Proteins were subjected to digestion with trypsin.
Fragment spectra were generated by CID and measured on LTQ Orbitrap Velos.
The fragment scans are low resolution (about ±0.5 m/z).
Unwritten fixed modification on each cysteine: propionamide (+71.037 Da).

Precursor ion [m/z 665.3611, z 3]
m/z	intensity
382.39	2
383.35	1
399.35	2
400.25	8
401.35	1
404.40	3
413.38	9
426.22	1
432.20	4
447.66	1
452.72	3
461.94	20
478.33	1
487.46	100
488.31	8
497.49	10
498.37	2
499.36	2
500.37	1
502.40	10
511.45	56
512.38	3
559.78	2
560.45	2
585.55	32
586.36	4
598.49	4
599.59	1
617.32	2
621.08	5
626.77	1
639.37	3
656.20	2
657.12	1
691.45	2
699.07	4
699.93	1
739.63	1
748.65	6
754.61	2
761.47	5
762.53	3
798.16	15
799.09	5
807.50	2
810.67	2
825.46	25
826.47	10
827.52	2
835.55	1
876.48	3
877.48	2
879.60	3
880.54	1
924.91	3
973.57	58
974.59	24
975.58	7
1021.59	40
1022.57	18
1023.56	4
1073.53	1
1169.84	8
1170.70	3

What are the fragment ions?
487.46 is y9++, 973.57 is y9, 511.45 is b11++, 1021.59 is b11, 585.55 is y11++, 825.46 is b9, 974.59 is y9 isotope, 461.94 is b10++, 1022.57 is b11 isotope, 798.16 is y16++ or b16++, 502.40 is b11-H2O++, 826.47 is b9 isotope, 497.49 is b5, 413.38 is b9++, 1169.84 is y11, 748.65 is b15++, 621.08 is y12++, 761.47 is y7, 598.49 is y6, 699.07 is b14++, 1170.70 is y11 isotope, 876.48 is y8, 639.37 is a7, 762.53 is y7 isotope, 499.36 is y5, 877.48 is y8 isotope, 498.37 is b5 isotope, 599.59 is y6 isotope

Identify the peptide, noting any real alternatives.
GEGRPAVSAPVPDYVVPGVK
Certainty: almost certain, 98%

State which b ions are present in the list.
b5, b9, b10, b11, b14 and b15.

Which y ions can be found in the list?
y5, y6, y7, y8, y9, y11 and y12.